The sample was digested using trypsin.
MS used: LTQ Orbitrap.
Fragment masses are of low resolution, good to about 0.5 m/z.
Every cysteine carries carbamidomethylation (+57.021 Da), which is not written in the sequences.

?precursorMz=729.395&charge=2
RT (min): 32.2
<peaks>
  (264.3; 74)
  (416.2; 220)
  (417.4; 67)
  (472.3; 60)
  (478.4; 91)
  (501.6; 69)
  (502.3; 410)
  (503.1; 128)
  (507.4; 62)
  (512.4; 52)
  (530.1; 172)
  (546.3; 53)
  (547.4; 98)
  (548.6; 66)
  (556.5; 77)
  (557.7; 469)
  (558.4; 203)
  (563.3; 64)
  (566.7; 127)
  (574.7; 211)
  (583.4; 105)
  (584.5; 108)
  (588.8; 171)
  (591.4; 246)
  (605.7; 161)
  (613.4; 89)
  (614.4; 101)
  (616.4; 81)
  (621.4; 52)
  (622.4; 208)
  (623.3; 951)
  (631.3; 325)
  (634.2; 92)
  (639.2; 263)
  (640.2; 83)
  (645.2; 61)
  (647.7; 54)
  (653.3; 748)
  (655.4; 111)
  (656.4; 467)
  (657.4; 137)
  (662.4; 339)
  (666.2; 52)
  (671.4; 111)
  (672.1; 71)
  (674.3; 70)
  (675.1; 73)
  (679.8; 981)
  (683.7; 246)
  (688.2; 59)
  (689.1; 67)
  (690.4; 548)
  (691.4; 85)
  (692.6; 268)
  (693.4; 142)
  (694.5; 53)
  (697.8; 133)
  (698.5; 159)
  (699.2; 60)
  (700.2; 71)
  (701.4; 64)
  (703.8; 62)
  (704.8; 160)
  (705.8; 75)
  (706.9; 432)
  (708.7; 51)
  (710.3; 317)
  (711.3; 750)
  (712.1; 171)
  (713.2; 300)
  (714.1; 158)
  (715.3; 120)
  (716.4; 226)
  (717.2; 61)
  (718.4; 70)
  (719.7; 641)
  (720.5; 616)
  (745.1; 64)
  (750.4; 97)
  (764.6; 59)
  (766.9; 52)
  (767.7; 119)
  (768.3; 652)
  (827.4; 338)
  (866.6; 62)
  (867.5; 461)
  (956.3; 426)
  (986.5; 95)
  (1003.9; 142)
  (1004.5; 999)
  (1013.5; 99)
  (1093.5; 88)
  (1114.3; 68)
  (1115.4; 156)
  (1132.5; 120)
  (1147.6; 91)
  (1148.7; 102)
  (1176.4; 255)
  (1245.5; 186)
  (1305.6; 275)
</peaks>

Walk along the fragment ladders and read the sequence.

The precursor ion at m/z 729.395 carries charge 2+, so its neutral mass is 1456.775 Da.

y fragments, read from the C-terminus, starting with one water and one proton (19.018):
y ion 502.3: +483.3 = a stretch of undetermined residues
y ion 631.3: +129.0 = E
y ion 768.3: +137.0 = H
y ion 867.5: +99.2 = V
y ion 1004.5: +137.0 = H
y ion 1132.5: +128.0 = K/Q
y ion 1245.5: +113.0 = L/I
Mass difference, last y ion to MH+: 212.3 = a gap that fits D + P, or L/I + V (order open)

Start at 1.007 (a proton) and follow the b series from the N-terminus:
b ion 591.4: +590.4 = a stretch of undetermined residues
b ion 690.4: +99.0 = V
b ion 827.4: +137.0 = H
b ion 956.3: +128.9 = E
b ion 1013.5: +57.2 = G
b ion 1176.4: +162.9 = Y
b ion 1305.6: +129.2 = E
From the final b ion to the full peptide (MH+, water subtracted): 134.2 = a stretch of undetermined residues

Putting the steps together: (212.3 Da)L(K/Q)HVHEGYE(134.2 Da). This is not a full sequence. Leu and Ile weigh the same, so both are written L.

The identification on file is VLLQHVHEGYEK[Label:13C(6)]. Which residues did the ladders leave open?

Gap 212.3 -> VL (212.152)
Gap 134.2 -> K[Label:13C(6)] (134.115)
The whole peptide comes to 1456.777 Da, against 1456.775 measured.

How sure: 0.99
Interpreted peaks:
mz,ion
502.3,y4
631.3,y5
768.3,y6
867.5,y7
1004.5,y8
1132.5,y9
566.7,y9++
1245.5,y10
623.3,y10++
679.8,y11++
591.4,b5
690.4,b6
827.4,b7
956.3,b8
1013.5,b9
1176.4,b10
1305.6,b11
653.3,b11++
264.3,y2-H2O
750.4,y6-H2O
986.5,y8-H2O
1115.4,y9-NH3
563.3,a5
691.4,b6 isotope